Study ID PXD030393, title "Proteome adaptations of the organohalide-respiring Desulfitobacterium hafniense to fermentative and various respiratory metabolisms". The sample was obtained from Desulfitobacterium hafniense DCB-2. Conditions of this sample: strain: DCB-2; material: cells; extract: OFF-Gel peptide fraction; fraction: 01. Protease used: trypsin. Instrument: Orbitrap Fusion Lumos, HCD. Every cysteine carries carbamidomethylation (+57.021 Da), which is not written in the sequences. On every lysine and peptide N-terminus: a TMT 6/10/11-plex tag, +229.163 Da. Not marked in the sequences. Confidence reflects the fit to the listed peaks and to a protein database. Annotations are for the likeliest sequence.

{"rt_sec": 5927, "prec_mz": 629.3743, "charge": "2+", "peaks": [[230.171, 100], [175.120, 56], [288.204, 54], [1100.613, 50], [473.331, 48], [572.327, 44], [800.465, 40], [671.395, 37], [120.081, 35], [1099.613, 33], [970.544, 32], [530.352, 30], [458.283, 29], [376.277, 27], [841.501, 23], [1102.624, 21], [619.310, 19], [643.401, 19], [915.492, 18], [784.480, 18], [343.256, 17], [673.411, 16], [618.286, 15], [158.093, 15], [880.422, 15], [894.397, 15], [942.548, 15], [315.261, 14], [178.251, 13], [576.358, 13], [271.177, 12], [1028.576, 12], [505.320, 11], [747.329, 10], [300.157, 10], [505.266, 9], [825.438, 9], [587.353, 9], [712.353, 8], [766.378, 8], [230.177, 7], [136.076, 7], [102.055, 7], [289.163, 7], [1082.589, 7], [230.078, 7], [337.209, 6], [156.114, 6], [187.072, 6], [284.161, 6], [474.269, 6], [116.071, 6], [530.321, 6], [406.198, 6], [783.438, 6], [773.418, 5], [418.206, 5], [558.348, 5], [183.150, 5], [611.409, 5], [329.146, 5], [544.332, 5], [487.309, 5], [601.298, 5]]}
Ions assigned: 102.055 is imm E, 158.093 is y1-NH3, 175.120 is y1, 230.171 is whole tag, 271.177 is y2-NH3, 288.204 is y2, 300.157 is int LGE, 315.261 is a1, 329.146 is int DNV, 343.256 is b1, 458.283 is b2, 474.269 is y4, 544.332 is a3, 572.327 is b3, 587.353 is y5, 643.401 is a4, 671.395 is b4, 783.438 is y7-NH3, 784.480 is b5, 800.465 is y7, 841.501 is b6, 915.492 is y8, 942.548 is a7, 970.544 is b7
Putative peptide: LDNVLGELR
Assignment confidence: 99%
Modified residues: only the fixed ones
Calculated mass: 1256.7291 Da
Explained intensity: 53%
Backbone bonds with an ion: 8 of 8
Precursor neutral mass: 1256.734 Da
Order taken from the database: none